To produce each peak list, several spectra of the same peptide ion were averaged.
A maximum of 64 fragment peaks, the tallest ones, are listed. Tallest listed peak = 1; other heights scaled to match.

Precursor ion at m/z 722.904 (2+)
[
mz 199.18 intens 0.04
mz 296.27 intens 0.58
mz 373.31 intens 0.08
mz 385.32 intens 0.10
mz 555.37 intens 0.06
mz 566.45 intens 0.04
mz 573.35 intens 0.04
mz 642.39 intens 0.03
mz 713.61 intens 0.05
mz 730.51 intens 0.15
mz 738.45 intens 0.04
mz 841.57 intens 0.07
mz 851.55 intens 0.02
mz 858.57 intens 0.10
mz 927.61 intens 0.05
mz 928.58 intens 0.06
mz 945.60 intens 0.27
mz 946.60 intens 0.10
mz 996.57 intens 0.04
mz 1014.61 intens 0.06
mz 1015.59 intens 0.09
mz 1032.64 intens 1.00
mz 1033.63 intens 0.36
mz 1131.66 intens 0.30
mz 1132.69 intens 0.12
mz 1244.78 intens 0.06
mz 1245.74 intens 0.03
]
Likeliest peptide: LSLVSSQNNELLK
Conf.: 99%
Chemical formula: C62H109N17O22
Fragment ions: 296.27 b3-H2O | 373.31 y3 | 385.32 a4 | 566.45 y10(2+) | 713.61 y6-NH3 | 730.51 y6 | 841.57 y7-NH3 | 858.57 y7 | 927.61 y8-H2O | 928.58 y8-NH3 | 945.60 y8 | 946.60 y8 isotope | 1014.61 y9-H2O | 1015.59 y9-NH3 | 1032.64 y9 | 1033.63 y9 isotope | 1131.66 y10 | 1132.69 y10 isotope | 1244.78 y11 | 1245.74 y11 isotope

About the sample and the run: This one is from Zea mays. Fragment ions were generated by HCD. Fragment tolerance: 0.5 m/z.